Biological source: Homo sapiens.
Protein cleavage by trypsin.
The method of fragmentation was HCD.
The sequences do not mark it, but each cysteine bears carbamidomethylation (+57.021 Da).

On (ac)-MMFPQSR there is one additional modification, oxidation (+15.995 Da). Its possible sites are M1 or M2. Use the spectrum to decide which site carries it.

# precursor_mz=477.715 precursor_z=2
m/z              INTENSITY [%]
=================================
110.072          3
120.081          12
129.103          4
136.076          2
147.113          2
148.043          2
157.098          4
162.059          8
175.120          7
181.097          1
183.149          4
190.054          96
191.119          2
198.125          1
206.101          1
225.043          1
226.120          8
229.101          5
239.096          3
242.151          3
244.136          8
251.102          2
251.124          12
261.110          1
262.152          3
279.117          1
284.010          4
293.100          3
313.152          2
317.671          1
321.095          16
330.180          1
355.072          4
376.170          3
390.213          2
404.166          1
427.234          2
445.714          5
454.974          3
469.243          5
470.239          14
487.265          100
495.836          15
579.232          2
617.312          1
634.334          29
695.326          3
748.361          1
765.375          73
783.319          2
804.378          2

Position of the modification: M1. Written out: (ac)-M(ox)MFPQSR. The signal assigned to b1 at 190.054 and y6 at 765.375 is compatible with M1 and not with M2.

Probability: 99%
Explained peaks:
ion	m/z
imm(F)	120.08
a1	162.06
y1	175.12
b1	190.05
int(PQ-CO)	198.13
int(PQ)	226.12
y4^2+	244.14
int(MF-CO)	251.12
y2	262.15
int(MF)	279.12
a2	293.10
int(PQS)	313.15
y5^2+	317.67
b2	321.10
int(MFP)	376.17
y3	390.21
b3-CH4SO	404.17
parent-CH4SO^2+	445.71
y4-NH3	470.24
y4	487.27
y5-NH3	617.31
y5	634.33
y6	765.38